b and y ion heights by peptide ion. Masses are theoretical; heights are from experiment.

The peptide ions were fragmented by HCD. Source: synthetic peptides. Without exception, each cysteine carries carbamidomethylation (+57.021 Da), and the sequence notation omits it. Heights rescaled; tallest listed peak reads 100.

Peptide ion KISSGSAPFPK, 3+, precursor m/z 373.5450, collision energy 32
147.113 18 y1
242.186 3 b2
244.166 100 y2
244.647 23 y4 2+
280.166 1 y5 2+
329.218 2 b3
391.234 15 y3
416.250 2 b4
438.235 1 b9 2+
473.272 5 b5
488.287 23 y4
559.324 3 y5
560.304 12 b6
631.341 2 b7
646.356 1 y6

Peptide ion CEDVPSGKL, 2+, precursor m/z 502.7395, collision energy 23
132.102 11 y1
260.197 4 y2
290.081 24 b2
405.107 43 b3
437.192 12 b8 2+
501.303 100 y5
504.176 42 b4
600.372 9 y6
715.398 42 y7
745.282 6 b7
844.441 5 y8
873.377 6 b8

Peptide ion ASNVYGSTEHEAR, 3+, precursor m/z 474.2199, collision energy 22
159.076 12 b2
175.119 1 y1
246.156 2 y2
273.119 10 b3
371.678 1 y6 2+
372.188 11 b4
375.199 1 y3
415.194 3 y7 2+
443.704 29 y8 2+
512.258 2 y4
525.236 100 y9 2+
535.251 1 b5
574.770 24 y10 2+
623.770 2 b12 2+
631.792 35 y11 2+
675.308 13 y12 2+
742.348 1 y6
886.401 3 y8
1049.465 2 y9

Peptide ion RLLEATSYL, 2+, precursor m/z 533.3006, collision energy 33
132.102 38 y1
256.663 2 b4 2+
270.192 1 b2
292.182 3 b5 2+
295.165 34 y2
342.706 1 b6 2+
382.197 1 y3
383.277 6 b3
483.245 1 y4
512.319 28 b4
583.356 23 b5
684.404 23 b6
771.436 100 b7
934.499 39 b8

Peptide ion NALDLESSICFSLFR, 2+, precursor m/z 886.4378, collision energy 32
175.119 11 y1
186.087 49 b2
299.171 44 b3
322.187 10 y2
414.198 48 b4
435.271 8 y3
522.303 18 y4
527.282 9 b5
656.325 6 b6
669.372 18 y5
743.357 2 b7
829.403 51 y6
829.416 51 y14 2+
830.389 17 b8
942.487 27 y7
943.473 10 b9
1029.519 40 y8
1116.551 100 y9
1245.593 75 y10
1358.677 35 y11
1473.704 46 y12
1586.788 7 y13

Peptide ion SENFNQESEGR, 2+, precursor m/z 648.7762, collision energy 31
175.119 9 y1
217.082 57 b2
232.140 27 y2
331.125 36 b3
361.183 13 y3
410.183 5 y7 2+
448.215 46 y4
478.193 6 b4
540.739 11 y9 2+
577.258 56 y5
592.236 9 b5
705.316 51 y6
819.359 100 y7
966.428 59 y8
1080.470 41 y9

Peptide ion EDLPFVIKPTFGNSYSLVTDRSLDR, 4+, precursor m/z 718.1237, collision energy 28
175.119 11 y1
245.077 50 b2
323.685 8 y5 2+
358.161 10 b3
431.723 1 y7 2+
455.214 1 b4
481.257 3 y8 2+
490.262 1 y4
509.258 1 y13 3+
537.799 3 y9 2+
577.288 1 y15 3+
581.315 14 y10 2+
602.282 1 b5
643.322 20 y17 3+
646.363 2 y5
662.846 14 y11 2+
686.020 32 y18 3+
701.350 3 b6
706.362 14 y12 2+
723.715 10 y19 3+
756.738 27 y20 3+
763.384 9 y13 2+
791.895 18 y14 2+
805.760 38 y21 3+
814.435 1 b7
838.111 92 y22 3+
862.438 1 y7
865.429 11 y15 2+
875.806 8 y23 3+
914.148 2 y24 3+
915.953 7 y16 2+
964.479 100 y17 2+
1028.526 13 y18 2+
1085.069 6 y19 2+
1134.603 2 y20 2+
1208.137 1 y21 2+

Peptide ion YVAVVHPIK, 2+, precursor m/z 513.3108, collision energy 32
147.113 5 y1
260.197 1 y2
263.139 32 b2
297.192 1 y5 2+
334.176 13 b3
346.726 2 y6 2+
357.250 29 y3
382.245 5 y7 2+
431.779 3 y8 2+
433.245 2 b4
494.309 13 y4
532.313 1 b5
593.377 15 y5
669.372 1 b6
692.445 15 y6
763.482 100 y7
766.425 1 b7
862.551 10 y8
879.509 1 b8

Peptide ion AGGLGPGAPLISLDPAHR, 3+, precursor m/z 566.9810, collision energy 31
129.066 8 b2
175.119 13 y1
186.087 33 b3
240.638 16 y4 2+
298.151 4 y5 2+
299.171 11 b4
312.178 4 y2
354.693 3 y6 2+
356.193 14 b5
383.215 3 y3
398.209 8 y7 2+
453.246 3 b6
454.751 6 y8 2+
480.268 100 y4
510.267 4 b7
559.819 69 y10 2+
581.304 11 b8
595.295 26 y5
623.849 8 y12 2+
672.375 80 y13 2+
678.357 2 b9
700.886 82 y14 2+
708.379 19 y6
791.441 13 b10
795.411 56 y7
814.449 4 y17 2+
908.495 23 y8
1021.579 5 y9
1118.632 36 y10

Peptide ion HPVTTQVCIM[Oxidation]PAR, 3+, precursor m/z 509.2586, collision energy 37
172.108 6 y3 2+
175.119 41 y1
235.119 60 b2
246.156 5 y2
302.168 3 y5 2+
334.187 18 b3
343.209 100 y3
382.208 1 b7 2+
435.235 17 b4
490.244 68 y4
536.283 22 b5
603.328 61 y5
646.328 56 y11 2+
664.341 77 b6
763.359 55 y6
862.427 14 y7
923.440 10 b8
1036.524 2 b9